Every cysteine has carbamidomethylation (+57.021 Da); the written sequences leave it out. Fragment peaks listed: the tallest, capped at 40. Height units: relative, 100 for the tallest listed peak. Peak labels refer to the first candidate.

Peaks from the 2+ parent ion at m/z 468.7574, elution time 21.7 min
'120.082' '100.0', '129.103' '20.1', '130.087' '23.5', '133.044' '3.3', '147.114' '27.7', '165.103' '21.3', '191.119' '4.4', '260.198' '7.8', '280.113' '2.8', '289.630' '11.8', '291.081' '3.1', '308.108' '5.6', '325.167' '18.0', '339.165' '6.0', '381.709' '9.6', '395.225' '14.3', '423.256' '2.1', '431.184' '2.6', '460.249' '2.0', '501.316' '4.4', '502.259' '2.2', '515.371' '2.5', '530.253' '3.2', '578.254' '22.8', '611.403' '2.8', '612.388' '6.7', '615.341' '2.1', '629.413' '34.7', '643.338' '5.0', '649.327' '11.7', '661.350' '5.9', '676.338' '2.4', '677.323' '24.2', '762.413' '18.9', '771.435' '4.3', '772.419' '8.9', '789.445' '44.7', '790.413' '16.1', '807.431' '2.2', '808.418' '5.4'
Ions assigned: 120.082 (Imm-F), 129.103 (y1-H2O+), 130.087 (y1-NH3+), 133.044 (Imm-C(cam)), 147.114 (y1+), 260.198 (y2+), 280.113 (a2+), 289.630 (b4++), 308.108 (b2+), 339.165 (b5++), 395.225 (y6++), 431.184 (int(CNR)), 460.249 (p-NH3++), 515.371 (y4+), 530.253 (int(CNRV)), 578.254 (b4+), 612.388 (y5-NH3+), 629.413 (y5+), 649.327 (a5+), 677.323 (b5+), 762.413 (a6+), 772.419 (y6-NH3+), 789.445 (y6+), 790.413 (b6+)
Best candidate: FCNRVLK [0.99]
Modified residues: only the fixed ones | Molecular formula: C41H69N13O10S | Theoretical neutral mass: 935.5011 Da | Error: -0.9 ppm | Bond coverage: 6 of 6 | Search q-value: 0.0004 | Residues whose order the peaks leave open: none

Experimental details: Proteins were digested with trypsin. Recorded with HCD fragmentation (instrument: Orbitrap Exploris 480).